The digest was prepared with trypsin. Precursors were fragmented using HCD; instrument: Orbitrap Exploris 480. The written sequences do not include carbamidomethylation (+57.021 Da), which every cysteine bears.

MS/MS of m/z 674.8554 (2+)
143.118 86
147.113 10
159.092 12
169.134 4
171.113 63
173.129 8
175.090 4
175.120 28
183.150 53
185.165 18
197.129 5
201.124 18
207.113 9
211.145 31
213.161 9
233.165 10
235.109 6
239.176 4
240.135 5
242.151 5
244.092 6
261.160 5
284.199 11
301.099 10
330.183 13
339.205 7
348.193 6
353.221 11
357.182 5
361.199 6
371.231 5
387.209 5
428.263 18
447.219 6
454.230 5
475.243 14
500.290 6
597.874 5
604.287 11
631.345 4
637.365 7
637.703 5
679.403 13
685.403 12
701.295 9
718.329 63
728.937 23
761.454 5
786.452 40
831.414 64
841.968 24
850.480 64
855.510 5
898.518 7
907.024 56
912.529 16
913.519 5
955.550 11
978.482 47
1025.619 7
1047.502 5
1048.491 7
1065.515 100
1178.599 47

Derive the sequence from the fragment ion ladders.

Converting the precursor at m/z 674.8554 (2+) to neutral mass gives 1347.696 Da.

y ladder from the C-terminus, baseline water + proton = 19.018:
y1 175.120: +156.102 = R
y2 361.199: +186.079 = W
y3 475.243: +114.044 = N
y4 604.287: +129.044 = E
y5 718.329: +114.042 = N
y6 831.414: +113.085 = L/I
y7 978.482: +147.068 = F
y8 1065.515: +87.033 = S
y9 1178.599: +113.084 = L/I
Step from the last y ion to MH+: 170.10 = a mass that would fit A + V, or G + L/I

b series, read from the N-terminus, starting from a proton (1.007):
b2 171.113: +170.106 = a mass that would fit A + V, or G + L/I
b3 284.199: +113.086 = L/I
b4 371.231: +87.032 = S

That gives [gap 170.106]LSFLNENWR; these steps do not settle the rest. Read L as L or I.

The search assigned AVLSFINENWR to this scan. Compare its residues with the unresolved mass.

170.106 = AV (calculated 170.106)
Peptide mass: 1347.694 Da (calculated).

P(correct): 0.99
Labelled peaks:
| m/z | ion |
|---|---|
| 175.120 | y1+ |
| 361.199 | y2+ |
| 475.243 | y3+ |
| 604.287 | y4+ |
| 718.329 | y5+ |
| 831.414 | y6+ |
| 978.482 | y7+ |
| 1065.515 | y8+ |
| 1178.599 | y9+ |
| 171.113 | b2+ |
| 284.199 | b3+ |
| 371.231 | b4+ |
| 1047.502 | y8-H2O+ |
| 1048.491 | y8-NH3+ |
| 353.221 | b4-H2O+ |
| 500.290 | b5-H2O+ |
| 143.118 | a2+ |
| 173.129 | LS-CO internal |
| 185.165 | VL-CO internal |
| 201.124 | LS internal |
| 207.113 | SF-CO internal |
| 213.161 | VL internal |
| 233.165 | FI-CO internal |
| 235.109 | SF internal |
| 244.092 | NE internal |
| 261.160 | FI internal |
| 330.183 | LSF-H2O internal |
| 348.193 | LSF internal |
| 159.092 | W immonium |